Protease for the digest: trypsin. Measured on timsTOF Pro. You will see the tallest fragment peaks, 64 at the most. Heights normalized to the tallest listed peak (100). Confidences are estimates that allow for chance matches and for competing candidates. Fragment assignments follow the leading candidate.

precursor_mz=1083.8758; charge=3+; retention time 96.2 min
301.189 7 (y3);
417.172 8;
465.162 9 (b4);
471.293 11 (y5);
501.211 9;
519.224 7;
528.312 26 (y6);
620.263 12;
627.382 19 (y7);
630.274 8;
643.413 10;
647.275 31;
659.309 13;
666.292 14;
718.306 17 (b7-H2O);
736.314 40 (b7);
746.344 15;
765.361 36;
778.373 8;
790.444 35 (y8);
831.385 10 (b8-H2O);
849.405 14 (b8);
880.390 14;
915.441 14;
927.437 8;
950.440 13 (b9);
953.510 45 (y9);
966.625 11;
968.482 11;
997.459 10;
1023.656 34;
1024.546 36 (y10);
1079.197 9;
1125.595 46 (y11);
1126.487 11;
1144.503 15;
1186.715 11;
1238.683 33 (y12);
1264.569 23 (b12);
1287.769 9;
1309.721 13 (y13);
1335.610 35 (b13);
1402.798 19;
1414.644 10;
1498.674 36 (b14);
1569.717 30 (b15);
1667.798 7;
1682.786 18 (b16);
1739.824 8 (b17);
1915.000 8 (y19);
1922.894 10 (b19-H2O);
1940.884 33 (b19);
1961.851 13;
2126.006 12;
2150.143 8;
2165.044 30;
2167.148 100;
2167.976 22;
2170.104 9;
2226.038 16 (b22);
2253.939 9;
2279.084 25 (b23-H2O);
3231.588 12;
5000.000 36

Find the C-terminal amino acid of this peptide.
That is lysine (K).

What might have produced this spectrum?
YGEDASILTENAAYALGNSALTAYYVGGIGPK - fairly high

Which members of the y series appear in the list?
y3, y5, y6, y7, y8, y9, y10, y11, y12, y13 and y19.

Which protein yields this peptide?
Senescence domain-containing protein (IZO911_LOCUS21221, A0A814LME3, Adineta steineri), residues 479 to 510 (shared; other genes: 6).

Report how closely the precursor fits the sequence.
Referenced to the computed m/z of 1083.8699, the error is +5.5 ppm.